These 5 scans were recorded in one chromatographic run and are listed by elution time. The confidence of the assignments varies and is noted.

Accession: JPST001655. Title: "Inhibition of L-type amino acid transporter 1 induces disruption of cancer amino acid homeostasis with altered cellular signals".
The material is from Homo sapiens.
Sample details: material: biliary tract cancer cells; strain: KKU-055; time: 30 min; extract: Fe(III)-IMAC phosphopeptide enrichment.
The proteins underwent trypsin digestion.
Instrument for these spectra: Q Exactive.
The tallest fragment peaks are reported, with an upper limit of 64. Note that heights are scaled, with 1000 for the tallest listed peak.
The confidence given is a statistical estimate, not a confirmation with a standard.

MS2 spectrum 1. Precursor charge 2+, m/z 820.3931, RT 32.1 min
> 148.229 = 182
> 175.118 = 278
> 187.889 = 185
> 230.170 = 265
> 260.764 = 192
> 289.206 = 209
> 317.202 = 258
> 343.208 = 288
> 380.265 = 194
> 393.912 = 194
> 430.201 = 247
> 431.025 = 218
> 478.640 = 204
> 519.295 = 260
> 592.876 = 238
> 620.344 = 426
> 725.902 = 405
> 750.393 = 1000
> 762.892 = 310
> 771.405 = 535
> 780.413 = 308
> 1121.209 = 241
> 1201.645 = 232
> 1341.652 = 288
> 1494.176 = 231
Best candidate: [TMT6plex]-STTTPPRC[Carbamidomethyl]S[Phospho]PAR
Assignment confidence: 90%
Mods: a TMT 6/10/11-plex tag on the N-terminus, carbamidomethylation on C8 and phosphorylation on S9 | Theoretical neutral mass: 1638.7752 Da | Precursor error: -2.2 ppm | Matched intensity: 34% | Bonds covered: 5 of 11
Fragment ions:
> 148.229 = 182 "?"
> 175.118 = 278 "y1"
> 187.889 = 185 "?"
> 230.170 = 265 "intact tag"
> 260.764 = 192 "?"
> 289.206 = 209 "a1"
> 317.202 = 258 "b1"
> 343.208 = 288 "y3"
> 380.265 = 194 "?"
> 393.912 = 194 "?"
> 430.201 = 247 "?"
> 431.025 = 218 "?"
> 478.640 = 204 "?"
> 519.295 = 260 "b3"
> 592.876 = 238 "?"
> 620.344 = 426 "b4"
> 725.902 = 405 "?"
> 750.393 = 1000 "?"
> 762.892 = 310 "?"
> 771.405 = 535 "p-H3PO4^2+"
> 780.413 = 308 "?"
> 1121.209 = 241 "?"
> 1201.645 = 232 "?"
> 1341.652 = 288 "?"
> 1494.176 = 231 "?"

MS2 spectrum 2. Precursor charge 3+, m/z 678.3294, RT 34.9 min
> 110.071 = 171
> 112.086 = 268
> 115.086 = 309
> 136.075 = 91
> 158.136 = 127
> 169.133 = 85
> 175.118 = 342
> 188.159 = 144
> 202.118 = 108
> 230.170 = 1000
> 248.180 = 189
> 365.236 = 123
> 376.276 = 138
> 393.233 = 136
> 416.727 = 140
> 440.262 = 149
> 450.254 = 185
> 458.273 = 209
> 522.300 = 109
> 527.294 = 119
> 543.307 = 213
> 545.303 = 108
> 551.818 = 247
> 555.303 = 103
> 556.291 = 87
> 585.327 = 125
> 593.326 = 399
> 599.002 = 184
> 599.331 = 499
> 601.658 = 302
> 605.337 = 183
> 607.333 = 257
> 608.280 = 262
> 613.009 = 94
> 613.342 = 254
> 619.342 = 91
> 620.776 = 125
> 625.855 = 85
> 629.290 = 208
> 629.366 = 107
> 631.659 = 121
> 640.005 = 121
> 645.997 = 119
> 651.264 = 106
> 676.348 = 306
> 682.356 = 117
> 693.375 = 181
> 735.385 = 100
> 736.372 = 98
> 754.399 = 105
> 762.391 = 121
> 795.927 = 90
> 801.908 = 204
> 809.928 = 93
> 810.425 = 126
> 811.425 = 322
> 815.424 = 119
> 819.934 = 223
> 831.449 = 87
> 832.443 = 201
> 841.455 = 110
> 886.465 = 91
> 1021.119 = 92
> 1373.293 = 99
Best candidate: [TMT6plex]-YGPERPRS[Phospho]RS[Phospho]PVSR
Assignment confidence: 85%
Also possible: [TMT6plex]-YGPERPRS[Phospho]RSPVS[Phospho]R, probability 5%
Mods: a TMT 6/10/11-plex tag on the N-terminus, phosphorylation on S8 and phosphorylation on S10 | Theoretical neutral mass: 2031.9608 Da | Precursor error: +2.7 ppm | Matched intensity: 32% | Bonds covered: 7 of 13
Fragment ions (top candidate):
> 110.071 = 171 "?"
> 112.086 = 268 "Imm-R-NH3"
> 115.086 = 309 "?"
> 136.075 = 91 "Imm-Y"
> 158.136 = 127 "?"
> 169.133 = 85 "?"
> 175.118 = 342 "y1"
> 188.159 = 144 "?"
> 202.118 = 108 "?"
> 230.170 = 1000 "intact tag"
> 248.180 = 189 "?"
> 365.236 = 123 "a1"
> 376.276 = 138 "?"
> 393.233 = 136 "b1"
> 416.727 = 140 "b5^2+"
> 440.262 = 149 "y4-H2O"
> 450.254 = 185 "b2"
> 458.273 = 209 "y4"
> 522.300 = 109 "?"
> 527.294 = 119 "y5-H3PO4"
> 543.307 = 213 "b7^2+"
> 545.303 = 108 "?"
> 551.818 = 247 "?"
> 555.303 = 103 "?"
> 556.291 = 87 "?"
> 585.327 = 125 "?"
> 593.326 = 399 "?"
> 599.002 = 184 "?"
> 599.331 = 499 "?"
> 601.658 = 302 "?"
> 605.337 = 183 "?"
> 607.333 = 257 "?"
> 608.280 = 262 "?"
> 613.009 = 94 "?"
> 613.342 = 254 "?"
> 619.342 = 91 "?"
> 620.776 = 125 "?"
> 625.855 = 85 "?"
> 629.290 = 208 "?"
> 629.366 = 107 "?"
> 631.659 = 121 "?"
> 640.005 = 121 "?"
> 645.997 = 119 "?"
> 651.264 = 106 "?"
> 676.348 = 306 "b4"
> 682.356 = 117 "?"
> 693.375 = 181 "?"
> 735.385 = 100 "?"
> 736.372 = 98 "?"
> 754.399 = 105 "?"
> 762.391 = 121 "?"
> 795.927 = 90 "?"
> 801.908 = 204 "?"
> 809.928 = 93 "?"
> 810.425 = 126 "?"
> 811.425 = 322 "?"
> 815.424 = 119 "b5-NH3"
> 819.934 = 223 "?"
> 831.449 = 87 "?"
> 832.443 = 201 "b5"
> 841.455 = 110 "?"
> 886.465 = 91 "?"
> 1021.119 = 92 "?"
> 1373.293 = 99 "?"

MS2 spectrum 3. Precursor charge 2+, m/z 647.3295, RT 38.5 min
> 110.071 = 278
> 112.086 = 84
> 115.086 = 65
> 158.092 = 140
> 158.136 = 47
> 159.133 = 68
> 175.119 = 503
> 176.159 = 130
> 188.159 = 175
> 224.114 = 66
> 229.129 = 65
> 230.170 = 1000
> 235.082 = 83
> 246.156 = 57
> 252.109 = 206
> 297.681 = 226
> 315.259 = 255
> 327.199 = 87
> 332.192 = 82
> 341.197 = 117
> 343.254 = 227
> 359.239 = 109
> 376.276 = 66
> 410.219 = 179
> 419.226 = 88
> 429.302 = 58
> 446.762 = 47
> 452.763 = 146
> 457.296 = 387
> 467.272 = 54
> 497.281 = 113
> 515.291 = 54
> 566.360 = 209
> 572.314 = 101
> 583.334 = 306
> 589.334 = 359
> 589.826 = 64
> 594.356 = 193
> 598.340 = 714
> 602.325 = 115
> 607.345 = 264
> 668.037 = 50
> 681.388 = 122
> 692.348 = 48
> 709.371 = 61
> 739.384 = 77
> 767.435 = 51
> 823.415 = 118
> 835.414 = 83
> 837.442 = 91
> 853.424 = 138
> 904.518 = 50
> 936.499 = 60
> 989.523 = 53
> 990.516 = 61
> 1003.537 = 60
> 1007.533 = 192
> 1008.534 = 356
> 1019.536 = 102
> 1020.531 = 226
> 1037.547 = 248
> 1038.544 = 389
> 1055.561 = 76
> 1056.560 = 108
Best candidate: [TMT6plex]-INHSSS[Phospho]LAR
Assignment confidence: 70%
Also possible: [TMT6plex]-INHSS[Phospho]SLAR, probability 30%
Fragment ions (top candidate):
> 110.071 = 278 "Imm-H"
> 112.086 = 84 "Imm-R-NH3"
> 115.086 = 65 "?"
> 158.092 = 140 "y1-NH3"
> 158.136 = 47 "?"
> 159.133 = 68 "?"
> 175.119 = 503 "y1"
> 176.159 = 130 "?"
> 188.159 = 175 "?"
> 224.114 = 66 "?"
> 229.129 = 65 "y2-NH3"
> 230.170 = 1000 "intact tag"
> 235.082 = 83 "?"
> 246.156 = 57 "y2"
> 252.109 = 206 "?"
> 297.681 = 226 "?"
> 315.259 = 255 "a1"
> 327.199 = 87 "?"
> 332.192 = 82 "b4-H2O^2+"
> 341.197 = 117 "b4^2+"
> 343.254 = 227 "b1"
> 359.239 = 109 "y3"
> 376.276 = 66 "?"
> 410.219 = 179 "?"
> 419.226 = 88 "b6-H3PO4^2+"
> 429.302 = 58 "a2"
> 446.762 = 47 "?"
> 452.763 = 146 "?"
> 457.296 = 387 "b2"
> 467.272 = 54 "?"
> 497.281 = 113 "?"
> 515.291 = 54 "y5-H3PO4"
> 566.360 = 209 "a3"
> 572.314 = 101 "?"
> 583.334 = 306 "?"
> 589.334 = 359 "?"
> 589.826 = 64 "?"
> 594.356 = 193 "b3"
> 598.340 = 714 "p-H3PO4^2+"
> 602.325 = 115 "y6-H3PO4"
> 607.345 = 264 "?"
> 668.037 = 50 "?"
> 681.388 = 122 "b4"
> 692.348 = 48 "?"
> 709.371 = 61 "?"
> 739.384 = 77 "y7-H3PO4"
> 767.435 = 51 "?"
> 823.415 = 118 "?"
> 835.414 = 83 "?"
> 837.442 = 91 "b6-H3PO4"
> 853.424 = 138 "y8-H3PO4"
> 904.518 = 50 "?"
> 936.499 = 60 "?"
> 989.523 = 53 "?"
> 990.516 = 61 "?"
> 1003.537 = 60 "?"
> 1007.533 = 192 "?"
> 1008.534 = 356 "?"
> 1019.536 = 102 "?"
> 1020.531 = 226 "?"
> 1037.547 = 248 "?"
> 1038.544 = 389 "?"
> 1055.561 = 76 "?"
> 1056.560 = 108 "?"

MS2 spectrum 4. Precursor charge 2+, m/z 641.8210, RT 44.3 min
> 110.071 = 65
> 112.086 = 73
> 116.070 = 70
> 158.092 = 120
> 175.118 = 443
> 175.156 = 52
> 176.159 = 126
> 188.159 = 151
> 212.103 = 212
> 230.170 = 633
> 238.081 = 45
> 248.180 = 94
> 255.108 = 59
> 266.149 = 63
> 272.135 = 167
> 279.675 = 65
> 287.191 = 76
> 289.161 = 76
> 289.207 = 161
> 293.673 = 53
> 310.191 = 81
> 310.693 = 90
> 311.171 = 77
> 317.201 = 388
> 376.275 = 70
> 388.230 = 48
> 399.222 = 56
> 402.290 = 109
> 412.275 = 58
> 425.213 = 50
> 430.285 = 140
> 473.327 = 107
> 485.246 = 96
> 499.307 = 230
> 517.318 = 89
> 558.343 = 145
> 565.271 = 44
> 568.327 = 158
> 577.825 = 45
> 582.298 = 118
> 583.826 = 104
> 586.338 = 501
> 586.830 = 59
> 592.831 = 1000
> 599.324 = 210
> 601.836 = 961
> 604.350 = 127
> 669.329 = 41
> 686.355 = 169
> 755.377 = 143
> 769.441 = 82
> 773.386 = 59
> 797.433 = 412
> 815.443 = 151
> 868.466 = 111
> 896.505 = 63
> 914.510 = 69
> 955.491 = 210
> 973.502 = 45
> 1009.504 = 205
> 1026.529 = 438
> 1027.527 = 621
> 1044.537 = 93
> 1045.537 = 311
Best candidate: [TMT6plex]-SIS[Phospho]SPNVNR
Assignment confidence: 75%
Also possible: [TMT6plex]-SISS[Phospho]PNVNR, probability 20%
Fragment ions (top candidate):
> 110.071 = 65 "?"
> 112.086 = 73 "Imm-R-NH3"
> 116.070 = 70 "?"
> 158.092 = 120 "y1-NH3"
> 175.118 = 443 "y1"
> 175.156 = 52 "?"
> 176.159 = 126 "?"
> 188.159 = 151 "?"
> 212.103 = 212 "int(PN)"
> 230.170 = 633 "intact tag"
> 238.081 = 45 "?"
> 248.180 = 94 "?"
> 255.108 = 59 "?"
> 266.149 = 63 "?"
> 272.135 = 167 "y2-NH3"
> 279.675 = 65 "?"
> 287.191 = 76 "?"
> 289.161 = 76 "y2"
> 289.207 = 161 "a1"
> 293.673 = 53 "?"
> 310.191 = 81 "?"
> 310.693 = 90 "?"
> 311.171 = 77 "int(PNV)"
> 317.201 = 388 "b1"
> 376.275 = 70 "?"
> 388.230 = 48 "y3"
> 399.222 = 56 "?"
> 402.290 = 109 "a2"
> 412.275 = 58 "b2-H2O"
> 425.213 = 50 "int(PNVN)"
> 430.285 = 140 "b2"
> 473.327 = 107 "?"
> 485.246 = 96 "y4-NH3"
> 499.307 = 230 "b3-H3PO4"
> 517.318 = 89 "?"
> 558.343 = 145 "?"
> 565.271 = 44 "?"
> 568.327 = 158 "?"
> 577.825 = 45 "?"
> 582.298 = 118 "y5-NH3"
> 583.826 = 104 "?"
> 586.338 = 501 "b4-H3PO4"
> 586.830 = 59 "?"
> 592.831 = 1000 "p-H3PO4^2+"
> 599.324 = 210 "y5"
> 601.836 = 961 "?"
> 604.350 = 127 "?"
> 669.329 = 41 "y6-NH3"
> 686.355 = 169 "y6"
> 755.377 = 143 "y7-H3PO4"
> 769.441 = 82 "?"
> 773.386 = 59 "?"
> 797.433 = 412 "b6-H3PO4"
> 815.443 = 151 "?"
> 868.466 = 111 "y8-H3PO4"
> 896.505 = 63 "b7-H3PO4"
> 914.510 = 69 "?"
> 955.491 = 210 "?"
> 973.502 = 45 "?"
> 1009.504 = 205 "?"
> 1026.529 = 438 "?"
> 1027.527 = 621 "?"
> 1044.537 = 93 "?"
> 1045.537 = 311 "?"

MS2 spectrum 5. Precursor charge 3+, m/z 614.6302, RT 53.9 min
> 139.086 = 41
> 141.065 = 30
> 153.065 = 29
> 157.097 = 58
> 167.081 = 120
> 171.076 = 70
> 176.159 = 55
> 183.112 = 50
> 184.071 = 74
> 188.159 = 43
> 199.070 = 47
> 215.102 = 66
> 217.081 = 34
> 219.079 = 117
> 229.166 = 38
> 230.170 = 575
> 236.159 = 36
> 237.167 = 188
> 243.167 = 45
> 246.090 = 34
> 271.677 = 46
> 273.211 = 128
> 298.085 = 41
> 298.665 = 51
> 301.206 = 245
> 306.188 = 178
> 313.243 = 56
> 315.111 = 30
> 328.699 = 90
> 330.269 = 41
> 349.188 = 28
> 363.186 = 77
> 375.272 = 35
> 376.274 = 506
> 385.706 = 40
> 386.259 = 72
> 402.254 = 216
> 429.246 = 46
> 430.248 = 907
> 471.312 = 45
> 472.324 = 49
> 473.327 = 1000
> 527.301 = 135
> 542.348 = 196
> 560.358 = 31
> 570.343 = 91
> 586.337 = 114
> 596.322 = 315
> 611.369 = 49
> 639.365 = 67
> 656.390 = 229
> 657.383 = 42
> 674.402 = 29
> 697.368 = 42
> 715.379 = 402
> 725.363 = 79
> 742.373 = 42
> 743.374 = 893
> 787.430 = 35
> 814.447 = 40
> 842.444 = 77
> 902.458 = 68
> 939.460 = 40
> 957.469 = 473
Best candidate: [TMT6plex]-AEPSEVDMNS[Phospho]PK[TMT6plex]
Assignment confidence: 99%
Mods: a TMT 6/10/11-plex tag on the N-terminus, phosphorylation on S10 and a TMT 6/10/11-plex tag on K12 | Theoretical neutral mass: 1840.8684 Da | Precursor error: +0.2 ppm | Matched intensity: 77% | Bonds covered: 8 of 11
Fragment ions:
> 139.086 = 41 "?"
> 141.065 = 30 "?"
> 153.065 = 29 "?"
> 157.097 = 58 "?"
> 167.081 = 120 "?"
> 171.076 = 70 "?"
> 176.159 = 55 "?"
> 183.112 = 50 "?"
> 184.071 = 74 "?"
> 188.159 = 43 "?"
> 199.070 = 47 "int(SE-H2O)"
> 215.102 = 66 "int(VD)"
> 217.081 = 34 "int(SE)"
> 219.079 = 117 "?"
> 229.166 = 38 "?"
> 230.170 = 575 "intact tag"
> 236.159 = 36 "?"
> 237.167 = 188 "y2^2+"
> 243.167 = 45 "?"
> 246.090 = 34 "int(MN)"
> 271.677 = 46 "y3-H3PO4^2+"
> 273.211 = 128 "a1"
> 298.085 = 41 "?"
> 298.665 = 51 "?"
> 301.206 = 245 "b1"
> 306.188 = 178 "?"
> 313.243 = 56 "?"
> 315.111 = 30 "?"
> 328.699 = 90 "y4-H3PO4^2+"
> 330.269 = 41 "?"
> 349.188 = 28 "?"
> 363.186 = 77 "?"
> 375.272 = 35 "?"
> 376.274 = 506 "y1"
> 385.706 = 40 "?"
> 386.259 = 72 "?"
> 402.254 = 216 "a2"
> 429.246 = 46 "?"
> 430.248 = 907 "b2"
> 471.312 = 45 "?"
> 472.324 = 49 "?"
> 473.327 = 1000 "y2"
> 527.301 = 135 "b3"
> 542.348 = 196 "y3-H3PO4"
> 560.358 = 31 "?"
> 570.343 = 91 "?"
> 586.337 = 114 "?"
> 596.322 = 315 "b4-H2O"
> 611.369 = 49 "?"
> 639.365 = 67 "?"
> 656.390 = 229 "y4-H3PO4"
> 657.383 = 42 "?"
> 674.402 = 29 "?"
> 697.368 = 42 "?"
> 715.379 = 402 "a5"
> 725.363 = 79 "b5-H2O"
> 742.373 = 42 "?"
> 743.374 = 893 "b5"
> 787.430 = 35 "y5-H3PO4"
> 814.447 = 40 "a6"
> 842.444 = 77 "b6"
> 902.458 = 68 "y6-H3PO4"
> 939.460 = 40 "b7-H2O"
> 957.469 = 473 "b7"